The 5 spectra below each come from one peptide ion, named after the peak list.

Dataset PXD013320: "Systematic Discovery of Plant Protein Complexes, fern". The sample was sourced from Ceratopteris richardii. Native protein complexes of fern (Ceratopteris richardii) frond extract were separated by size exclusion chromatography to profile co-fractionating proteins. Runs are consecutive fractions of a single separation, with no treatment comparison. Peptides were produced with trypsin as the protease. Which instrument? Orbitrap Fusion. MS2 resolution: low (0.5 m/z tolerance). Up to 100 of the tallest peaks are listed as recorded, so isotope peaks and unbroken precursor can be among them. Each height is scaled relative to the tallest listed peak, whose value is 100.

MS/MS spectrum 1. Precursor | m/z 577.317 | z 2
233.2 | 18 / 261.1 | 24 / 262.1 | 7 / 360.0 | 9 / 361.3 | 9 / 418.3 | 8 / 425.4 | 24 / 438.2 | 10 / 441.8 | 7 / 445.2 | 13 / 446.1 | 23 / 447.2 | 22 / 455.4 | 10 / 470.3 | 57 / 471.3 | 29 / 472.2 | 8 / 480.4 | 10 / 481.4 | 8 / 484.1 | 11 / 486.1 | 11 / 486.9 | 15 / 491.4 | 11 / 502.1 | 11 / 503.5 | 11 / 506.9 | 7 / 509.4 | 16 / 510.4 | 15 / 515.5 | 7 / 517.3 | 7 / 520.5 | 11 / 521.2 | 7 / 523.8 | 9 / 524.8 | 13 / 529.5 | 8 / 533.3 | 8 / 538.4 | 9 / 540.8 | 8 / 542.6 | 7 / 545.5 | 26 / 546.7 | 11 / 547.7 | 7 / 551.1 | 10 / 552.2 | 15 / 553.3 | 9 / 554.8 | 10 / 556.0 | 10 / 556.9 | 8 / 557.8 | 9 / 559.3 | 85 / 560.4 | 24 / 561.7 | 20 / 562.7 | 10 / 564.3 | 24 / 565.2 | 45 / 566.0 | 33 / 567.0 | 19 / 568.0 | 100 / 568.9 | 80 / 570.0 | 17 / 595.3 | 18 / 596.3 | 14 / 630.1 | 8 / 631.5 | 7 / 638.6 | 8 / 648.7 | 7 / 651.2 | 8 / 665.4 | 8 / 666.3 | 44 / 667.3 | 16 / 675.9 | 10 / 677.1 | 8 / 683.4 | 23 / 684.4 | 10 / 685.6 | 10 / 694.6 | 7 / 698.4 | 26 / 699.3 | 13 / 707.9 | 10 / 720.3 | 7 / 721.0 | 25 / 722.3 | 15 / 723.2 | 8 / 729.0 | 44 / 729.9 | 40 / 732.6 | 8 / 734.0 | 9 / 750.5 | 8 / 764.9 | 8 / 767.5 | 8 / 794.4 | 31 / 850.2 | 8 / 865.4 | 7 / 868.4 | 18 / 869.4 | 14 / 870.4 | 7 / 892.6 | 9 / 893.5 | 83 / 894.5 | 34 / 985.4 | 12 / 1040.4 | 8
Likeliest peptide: IFVQAGIYDK
Assignment confidence: near certain
Modifications: none | Matched intensity: 32%
Labelled peaks: y2 +DK (262.1), y4 +IY (538.4), y5 +G (595.3), y6 +A (666.3), y7 +Q (794.4), y8 +V (893.5), y9 +F (1040.4), b2 +IF (261.1), b5 +VQA (559.3), b4-H2O (470.3), a2 (233.2), parent-H2O++ (568.0), b5 isotope (560.4), y6 isotope (667.3), y8 isotope (894.5)

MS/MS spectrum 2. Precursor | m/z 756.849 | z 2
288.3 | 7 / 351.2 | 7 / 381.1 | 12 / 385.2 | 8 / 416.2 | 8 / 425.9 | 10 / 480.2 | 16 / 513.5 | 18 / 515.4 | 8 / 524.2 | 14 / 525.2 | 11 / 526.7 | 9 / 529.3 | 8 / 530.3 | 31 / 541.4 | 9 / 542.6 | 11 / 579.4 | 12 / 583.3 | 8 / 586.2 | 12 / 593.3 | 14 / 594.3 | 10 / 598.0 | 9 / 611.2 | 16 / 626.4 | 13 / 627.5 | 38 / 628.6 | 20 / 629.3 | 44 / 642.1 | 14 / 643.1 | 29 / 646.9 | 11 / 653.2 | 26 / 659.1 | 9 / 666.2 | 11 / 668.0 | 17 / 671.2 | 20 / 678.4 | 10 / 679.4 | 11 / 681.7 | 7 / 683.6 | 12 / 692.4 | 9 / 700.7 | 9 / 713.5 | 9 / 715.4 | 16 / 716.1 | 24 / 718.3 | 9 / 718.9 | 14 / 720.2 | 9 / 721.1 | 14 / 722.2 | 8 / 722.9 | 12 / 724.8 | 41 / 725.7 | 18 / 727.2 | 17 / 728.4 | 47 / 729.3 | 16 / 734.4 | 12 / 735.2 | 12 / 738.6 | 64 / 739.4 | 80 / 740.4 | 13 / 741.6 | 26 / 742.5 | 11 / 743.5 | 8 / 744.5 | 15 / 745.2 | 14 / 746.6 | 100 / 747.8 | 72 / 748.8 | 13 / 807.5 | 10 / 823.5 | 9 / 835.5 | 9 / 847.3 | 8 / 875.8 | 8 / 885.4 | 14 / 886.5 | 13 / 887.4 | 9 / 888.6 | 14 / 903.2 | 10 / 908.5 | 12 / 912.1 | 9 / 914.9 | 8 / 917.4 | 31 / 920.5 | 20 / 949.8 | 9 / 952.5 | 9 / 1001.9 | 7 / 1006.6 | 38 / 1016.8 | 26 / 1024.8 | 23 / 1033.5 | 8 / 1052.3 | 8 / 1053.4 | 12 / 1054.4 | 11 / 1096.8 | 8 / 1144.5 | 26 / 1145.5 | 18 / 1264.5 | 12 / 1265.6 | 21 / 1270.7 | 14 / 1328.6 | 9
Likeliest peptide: TM(ox)TNELEVVEGM(ox)K
Assignment confidence: very likely
Modifications: oxidation on M2 and oxidation on M12 | Matched intensity: 10%
Labelled peaks: y3 +GM(ox)K (351.2), y4 +E (480.2), y5 +V (579.4), y6 +V (678.4), y7 +E (807.5), y8 +L (920.5), y11 +TNE (1264.5), b5 (593.3), b7 +LE (835.5), b9 +VV (1033.5), b8-NH3 (917.4), b10-H2O (1144.5)

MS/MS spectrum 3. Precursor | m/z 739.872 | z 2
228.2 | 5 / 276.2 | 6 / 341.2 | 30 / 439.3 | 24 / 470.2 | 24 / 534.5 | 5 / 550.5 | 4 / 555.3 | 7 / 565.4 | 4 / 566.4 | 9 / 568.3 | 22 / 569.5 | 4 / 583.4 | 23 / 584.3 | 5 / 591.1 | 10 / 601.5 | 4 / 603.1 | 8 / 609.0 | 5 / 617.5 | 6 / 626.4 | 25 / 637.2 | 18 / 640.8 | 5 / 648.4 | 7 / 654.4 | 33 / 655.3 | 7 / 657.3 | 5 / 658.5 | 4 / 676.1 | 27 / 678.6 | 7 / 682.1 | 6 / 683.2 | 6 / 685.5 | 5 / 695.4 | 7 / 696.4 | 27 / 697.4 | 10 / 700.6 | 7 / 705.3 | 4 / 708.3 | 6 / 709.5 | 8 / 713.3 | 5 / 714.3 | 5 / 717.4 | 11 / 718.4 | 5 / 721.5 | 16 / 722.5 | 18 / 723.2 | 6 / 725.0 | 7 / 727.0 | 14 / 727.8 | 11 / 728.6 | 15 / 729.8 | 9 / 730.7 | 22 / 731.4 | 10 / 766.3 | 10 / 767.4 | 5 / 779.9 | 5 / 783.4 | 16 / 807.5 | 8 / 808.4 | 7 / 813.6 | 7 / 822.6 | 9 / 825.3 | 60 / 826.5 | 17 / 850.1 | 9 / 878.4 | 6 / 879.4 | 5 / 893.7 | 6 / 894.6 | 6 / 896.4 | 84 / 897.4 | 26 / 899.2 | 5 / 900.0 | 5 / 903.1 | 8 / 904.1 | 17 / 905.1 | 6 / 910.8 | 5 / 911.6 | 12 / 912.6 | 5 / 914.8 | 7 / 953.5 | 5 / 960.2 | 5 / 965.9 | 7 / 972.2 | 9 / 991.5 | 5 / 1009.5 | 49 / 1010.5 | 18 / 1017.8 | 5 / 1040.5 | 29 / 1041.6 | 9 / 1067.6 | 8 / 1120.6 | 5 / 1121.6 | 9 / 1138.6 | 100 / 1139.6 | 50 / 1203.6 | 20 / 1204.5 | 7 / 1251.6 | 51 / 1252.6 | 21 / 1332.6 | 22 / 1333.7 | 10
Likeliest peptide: NLIELAEQEYEK
Assignment confidence: near certain
Modifications: none | Matched intensity: 66%
Labelled peaks: y2 +EK (276.2), y3 +Y (439.3), y4 +E (568.3), y5 +Q (696.4), y6 +E (825.3), y7 +A (896.4), y8 +L (1009.5), y9 +E (1138.6), y10 +I (1251.6), b2 +NL (228.2), b3 +I (341.2), b4 +E (470.2), b5 +L (583.4), b6 +A (654.4), b7 +E (783.4), b8 +Q (911.6), b9 +E (1040.5), b10 +Y (1203.6), b11 +E (1332.6), y7-H2O (878.4), y8-H2O (991.5), y9-H2O (1120.6), y9-NH3 (1121.6), b5-H2O (565.4), b5-NH3 (566.4), b7-NH3 (766.3), a5 (555.3), y10++ or a6 (626.4), y4 isotope (569.5), b5 isotope (584.3), b6 isotope (655.3), y5 isotope (697.4), b7-NH3 isotope (767.4), y6 isotope (826.5), y7 isotope (897.4), b8 isotope (912.6), y8 isotope (1010.5), b9 isotope (1041.6), y9 isotope (1139.6), b10 isotope (1204.5), y10 isotope (1252.6), b11 isotope (1333.7)

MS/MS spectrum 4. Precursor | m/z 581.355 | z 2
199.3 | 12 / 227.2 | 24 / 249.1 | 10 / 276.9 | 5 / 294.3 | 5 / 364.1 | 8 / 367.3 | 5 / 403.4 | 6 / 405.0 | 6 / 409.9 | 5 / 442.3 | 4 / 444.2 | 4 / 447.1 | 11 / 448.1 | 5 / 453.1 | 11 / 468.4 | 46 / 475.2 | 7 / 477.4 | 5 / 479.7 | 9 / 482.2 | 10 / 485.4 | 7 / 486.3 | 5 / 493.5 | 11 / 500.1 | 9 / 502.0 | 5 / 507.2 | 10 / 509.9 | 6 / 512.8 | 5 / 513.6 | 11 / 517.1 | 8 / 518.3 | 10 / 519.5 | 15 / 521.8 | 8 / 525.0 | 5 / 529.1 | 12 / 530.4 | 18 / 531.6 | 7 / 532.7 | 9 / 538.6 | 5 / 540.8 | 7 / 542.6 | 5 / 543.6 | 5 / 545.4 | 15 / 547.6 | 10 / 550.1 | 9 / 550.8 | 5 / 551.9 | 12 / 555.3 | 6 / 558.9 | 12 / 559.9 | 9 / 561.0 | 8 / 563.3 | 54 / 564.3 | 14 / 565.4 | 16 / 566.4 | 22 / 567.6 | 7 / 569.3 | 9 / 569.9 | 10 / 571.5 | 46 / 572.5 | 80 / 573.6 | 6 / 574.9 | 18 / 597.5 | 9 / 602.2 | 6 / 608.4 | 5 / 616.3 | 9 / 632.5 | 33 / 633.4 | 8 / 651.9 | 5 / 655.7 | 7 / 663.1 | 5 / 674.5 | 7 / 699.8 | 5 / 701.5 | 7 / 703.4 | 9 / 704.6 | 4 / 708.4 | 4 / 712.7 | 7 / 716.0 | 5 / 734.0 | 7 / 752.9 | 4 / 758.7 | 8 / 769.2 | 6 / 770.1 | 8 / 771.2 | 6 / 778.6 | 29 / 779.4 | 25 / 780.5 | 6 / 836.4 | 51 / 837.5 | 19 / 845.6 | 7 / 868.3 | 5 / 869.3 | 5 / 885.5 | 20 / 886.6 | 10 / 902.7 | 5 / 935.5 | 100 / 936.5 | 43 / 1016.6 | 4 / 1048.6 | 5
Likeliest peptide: ILVGFPQIFK
Assignment confidence: near certain
Modifications: none | Matched intensity: 39%
Labelled peaks: y2 +FK (294.3), y5 +PQI (632.5), y6 +F (779.4), y7 +G (836.4), y8 +V (935.5), y8++ (468.4), y9 +L (1048.6), b2 +IL (227.2), b5 +VGF (530.4), y4-NH3 (518.3), a2 (199.3), parent-H2O++ (572.5), b5 isotope (531.6), y5 isotope (633.4), y6 isotope (780.5), y7 isotope (837.5), y8 isotope (936.5)

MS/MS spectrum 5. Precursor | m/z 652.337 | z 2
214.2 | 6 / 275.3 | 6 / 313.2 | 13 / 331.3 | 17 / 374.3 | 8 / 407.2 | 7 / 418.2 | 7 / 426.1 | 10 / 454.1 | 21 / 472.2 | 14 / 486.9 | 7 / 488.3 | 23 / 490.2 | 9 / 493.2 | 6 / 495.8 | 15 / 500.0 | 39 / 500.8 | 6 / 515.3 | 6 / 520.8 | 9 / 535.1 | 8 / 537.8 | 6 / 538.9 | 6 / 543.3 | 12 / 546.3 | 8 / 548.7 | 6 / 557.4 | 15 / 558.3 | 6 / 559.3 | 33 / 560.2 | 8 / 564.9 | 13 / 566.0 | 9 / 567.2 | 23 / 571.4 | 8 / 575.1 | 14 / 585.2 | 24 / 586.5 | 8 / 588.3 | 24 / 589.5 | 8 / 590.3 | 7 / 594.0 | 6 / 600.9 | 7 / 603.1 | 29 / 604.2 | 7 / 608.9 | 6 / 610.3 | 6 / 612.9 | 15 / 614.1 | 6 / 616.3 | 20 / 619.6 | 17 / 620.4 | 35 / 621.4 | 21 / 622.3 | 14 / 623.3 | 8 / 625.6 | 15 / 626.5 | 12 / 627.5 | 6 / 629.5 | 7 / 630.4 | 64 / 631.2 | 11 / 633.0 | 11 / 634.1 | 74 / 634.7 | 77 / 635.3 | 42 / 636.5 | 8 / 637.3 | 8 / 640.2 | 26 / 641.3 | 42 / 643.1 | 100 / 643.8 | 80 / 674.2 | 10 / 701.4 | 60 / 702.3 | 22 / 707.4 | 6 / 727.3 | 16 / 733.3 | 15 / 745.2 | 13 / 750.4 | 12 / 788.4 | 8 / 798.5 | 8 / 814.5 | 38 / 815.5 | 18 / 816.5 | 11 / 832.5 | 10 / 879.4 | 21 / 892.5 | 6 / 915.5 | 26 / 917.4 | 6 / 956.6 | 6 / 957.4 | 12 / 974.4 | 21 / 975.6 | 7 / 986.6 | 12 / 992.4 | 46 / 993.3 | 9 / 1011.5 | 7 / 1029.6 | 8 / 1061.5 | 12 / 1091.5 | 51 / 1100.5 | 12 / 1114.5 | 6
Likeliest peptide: EGMATLAAANVAGK
Assignment confidence: near certain
Modifications: none | Matched intensity: 33%
Labelled peaks: y4 (374.3), y5 +N (488.3), y6 +A (559.3), y7 +A (630.4), y8 +A (701.4), y9 +L (814.5), y10 +T (915.5), y11 +A (986.6), b5 (490.2), b6 +L (603.1), b7 +A (674.2), b8 +A (745.2), b11 +ANV (1029.6), b12 +A (1100.5), b5-H2O (472.2), b6-H2O (585.2), b8-H2O (727.3), b9-H2O (798.5), b11-H2O (1011.5), a9 (788.4), parent-H2O++ (643.1), y6 isotope (560.2), b6 isotope (604.2), y7 isotope (631.2), y8 isotope (702.3), y9 isotope (815.5)